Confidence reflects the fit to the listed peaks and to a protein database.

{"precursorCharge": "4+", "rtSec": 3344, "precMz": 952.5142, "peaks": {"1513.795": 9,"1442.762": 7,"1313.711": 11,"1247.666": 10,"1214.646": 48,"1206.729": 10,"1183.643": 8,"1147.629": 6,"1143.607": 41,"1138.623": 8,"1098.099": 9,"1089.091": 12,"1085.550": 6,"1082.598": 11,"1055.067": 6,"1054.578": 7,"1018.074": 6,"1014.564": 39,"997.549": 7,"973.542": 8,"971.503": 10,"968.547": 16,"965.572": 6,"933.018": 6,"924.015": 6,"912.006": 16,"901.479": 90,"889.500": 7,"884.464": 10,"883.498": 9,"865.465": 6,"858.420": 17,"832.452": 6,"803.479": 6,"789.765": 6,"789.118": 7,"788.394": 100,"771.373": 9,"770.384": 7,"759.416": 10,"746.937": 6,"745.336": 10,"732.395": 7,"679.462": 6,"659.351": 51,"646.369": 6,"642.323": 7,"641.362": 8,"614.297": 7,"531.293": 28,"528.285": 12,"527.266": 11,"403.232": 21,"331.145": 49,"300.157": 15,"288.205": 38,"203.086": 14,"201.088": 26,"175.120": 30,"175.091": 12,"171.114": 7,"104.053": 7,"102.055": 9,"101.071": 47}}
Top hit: MAQPVSMIINKPLITANIGDSVAEVAEILEQQDIR, 99%
Calculated monoisotopic mass: 3805.9958 Da | Bond coverage: 25 of 34 | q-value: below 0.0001 | From protein: CBS domain-containing protein (MMP1016, Q6LYH5) | Position in protein: 201-235
Peak identities:
175.120: y1 +R
288.205: y2 +I
403.232: y3 +D
531.293: y4 +Q
659.351: y5 +Q
788.394: y6 +E
901.479: y7 +L
1014.564: y8 +I
1143.607: y9 +E
1214.646: y10 +A
1313.711: y11 +V
1442.762: y12 +E
1513.795: y13 +A
203.086: b2 +MA
331.145: b3 +Q
527.266: b5 +PV
614.297: b6 +S
745.336: b7 +M
858.420: b8 +I
971.503: b9 +I
1085.550: b10 +N
912.006: b17^2
968.547: b18^2 +I
1054.578: b20^2 +GD
1098.099: b21^2 +S
1147.629: b22^2 +V
1247.666: b24^2 +AE
642.323: y5-17
770.384: y6-18
771.373: y6-17
1089.091: b21-18^2
1138.623: b22-18^2
175.091: a2
171.114: int(IG)
201.088: int(AE)
300.157: int(VAE)
528.285: int(PVSMI)
101.071: imm Q
102.055: imm E
104.053: imm M

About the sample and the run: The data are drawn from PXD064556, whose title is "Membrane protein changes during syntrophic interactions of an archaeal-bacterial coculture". The study covers Nitratidesulfovibrio vulgaris str. Hildenborough and Methanococcus maripaludis S2. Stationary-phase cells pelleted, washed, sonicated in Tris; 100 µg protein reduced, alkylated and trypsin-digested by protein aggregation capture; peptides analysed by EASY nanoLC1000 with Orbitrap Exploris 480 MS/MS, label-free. Conditions of this sample: material: whole cells; medium: CCMA medium, anaerobic, 37 °C; time: stationary phase. Proteins were proteolysed with trypsin. The fragmentation method was HCD, and the measurements were made on Orbitrap Exploris 480.